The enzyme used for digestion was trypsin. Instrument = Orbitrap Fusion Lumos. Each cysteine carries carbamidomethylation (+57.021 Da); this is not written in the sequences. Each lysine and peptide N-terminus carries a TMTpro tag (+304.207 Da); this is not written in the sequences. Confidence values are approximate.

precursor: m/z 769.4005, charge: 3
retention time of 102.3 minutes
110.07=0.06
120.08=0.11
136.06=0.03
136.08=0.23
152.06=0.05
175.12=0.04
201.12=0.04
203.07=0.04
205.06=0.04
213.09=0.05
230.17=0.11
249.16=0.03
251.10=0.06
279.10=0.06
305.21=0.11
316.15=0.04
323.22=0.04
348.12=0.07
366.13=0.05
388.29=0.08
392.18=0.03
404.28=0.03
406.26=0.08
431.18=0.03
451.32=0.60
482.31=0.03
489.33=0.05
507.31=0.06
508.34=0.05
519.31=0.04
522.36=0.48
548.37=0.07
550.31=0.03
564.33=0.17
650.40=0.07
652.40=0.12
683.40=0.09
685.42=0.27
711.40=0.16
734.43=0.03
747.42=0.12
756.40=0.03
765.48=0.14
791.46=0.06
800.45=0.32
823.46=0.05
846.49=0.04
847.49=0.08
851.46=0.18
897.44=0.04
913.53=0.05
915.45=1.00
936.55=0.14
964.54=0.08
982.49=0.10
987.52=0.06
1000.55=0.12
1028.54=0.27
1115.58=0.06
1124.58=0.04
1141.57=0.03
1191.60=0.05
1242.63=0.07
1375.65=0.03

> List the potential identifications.
TTGFGM[Oxidation]IYDSLDYAK (99%)

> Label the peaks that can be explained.
120.08 → immonium F
136.08 → immonium Y
201.12 → int. SL
203.07 → int. DS
205.06 → int. GM[Oxidation]
251.10 → int. YD-CO
279.10 → int. YD
305.21 → cleaved tag
316.15 → int. DSL
348.12 → int. YDS-H2O
366.13 → int. YDS
392.18 → int. IYD
406.26 → b1+
431.18 → int. DSLD
451.32 → y1+
507.31 → b2+
522.36 → y2+
564.33 → b3+
683.40 → a4+
685.42 → y3+
711.40 → b4+
800.45 → y4+
851.46 → b6-CH4SO+
897.44 → b6-H2O+
913.53 → y5+
915.45 → b6+
964.54 → b7-CH4SO+
1000.55 → a7+
1028.54 → b7+
1115.58 → y7+
1191.60 → b8+
1242.63 → b9-CH4SO+
1375.65 → b10-H2O+

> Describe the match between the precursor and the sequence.
Compared with the calculated m/z (769.4005), the error amounts to 0.0 ppm.

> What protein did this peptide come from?
Small ribosomal subunit protein eS24 (Rps24, P62849), residues 69 to 83.